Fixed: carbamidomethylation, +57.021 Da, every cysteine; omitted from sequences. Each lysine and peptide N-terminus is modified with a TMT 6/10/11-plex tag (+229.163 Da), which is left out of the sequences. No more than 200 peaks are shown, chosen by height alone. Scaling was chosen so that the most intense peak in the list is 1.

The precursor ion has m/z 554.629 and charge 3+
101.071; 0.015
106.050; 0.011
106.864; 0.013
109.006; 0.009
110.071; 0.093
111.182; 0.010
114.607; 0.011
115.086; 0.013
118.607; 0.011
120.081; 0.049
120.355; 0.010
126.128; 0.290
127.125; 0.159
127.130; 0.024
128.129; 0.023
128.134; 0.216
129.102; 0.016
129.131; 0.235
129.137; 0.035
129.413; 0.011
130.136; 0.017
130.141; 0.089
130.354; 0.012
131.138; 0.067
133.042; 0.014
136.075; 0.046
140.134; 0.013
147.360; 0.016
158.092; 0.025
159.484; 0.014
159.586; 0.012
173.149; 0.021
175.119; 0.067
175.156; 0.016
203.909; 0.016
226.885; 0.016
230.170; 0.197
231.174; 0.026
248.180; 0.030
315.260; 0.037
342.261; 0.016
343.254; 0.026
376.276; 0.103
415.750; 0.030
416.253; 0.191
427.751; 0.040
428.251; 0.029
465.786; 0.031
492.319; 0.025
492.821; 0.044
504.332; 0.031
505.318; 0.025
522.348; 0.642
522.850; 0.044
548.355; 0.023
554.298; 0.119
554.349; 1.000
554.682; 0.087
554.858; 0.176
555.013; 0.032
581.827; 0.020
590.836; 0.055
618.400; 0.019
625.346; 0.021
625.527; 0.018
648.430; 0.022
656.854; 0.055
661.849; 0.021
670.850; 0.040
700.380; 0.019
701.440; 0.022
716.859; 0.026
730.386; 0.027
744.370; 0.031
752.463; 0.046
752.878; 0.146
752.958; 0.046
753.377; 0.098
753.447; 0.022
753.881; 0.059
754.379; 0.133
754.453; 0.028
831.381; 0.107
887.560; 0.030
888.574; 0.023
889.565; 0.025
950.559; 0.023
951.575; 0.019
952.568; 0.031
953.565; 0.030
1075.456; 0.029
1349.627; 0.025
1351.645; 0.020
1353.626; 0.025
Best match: KEDVYSCFR
Confidence: 99%
Modifications: only the fixed ones
Monoisotopic mass: 1660.8649 Da
Matched intensity: 34%
Bond coverage: 6 of 8
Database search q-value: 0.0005
Source protein: Dihydroxyacetone phosphate acyltransferase (GNPAT, A0ABI7XL19)
Protein positions: 507-515
Taxon: Felis catus
Measured neutral mass: 1660.865 Da
Residues the ladder does not order: E2-D3, Y5-S6
Fragment matches:
m/z 120.081: imm. F
m/z 126.128: tag reporter
m/z 127.125: tag reporter
m/z 127.130: tag reporter
m/z 128.129: tag reporter
m/z 128.134: tag reporter
m/z 129.131: tag reporter
m/z 129.137: tag reporter
m/z 130.136: tag reporter
m/z 130.141: tag reporter
m/z 131.138: tag reporter
m/z 133.042: imm. C(cam)
m/z 136.075: imm. Y
m/z 158.092: y1-NH3
m/z 175.119: y1
m/z 230.170: intact tag
m/z 231.174: intact tag M+1
m/z 416.253: b3++
m/z 465.786: b4++
m/z 581.827: b6-H2O++
m/z 590.836: b6++
m/z 661.849: b7-H2O++
m/z 670.850: b7++
m/z 831.381: y6
m/z 1075.456: y8

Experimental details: In terms of species, the sample is from Felis catus. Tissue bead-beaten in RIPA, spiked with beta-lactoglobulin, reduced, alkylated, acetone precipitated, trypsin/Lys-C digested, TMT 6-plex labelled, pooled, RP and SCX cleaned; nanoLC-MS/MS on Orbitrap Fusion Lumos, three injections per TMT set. The sample: material: kidney medulla. The protease here was trypsin. Tandem mass spectra were obtained on Orbitrap Fusion Lumos.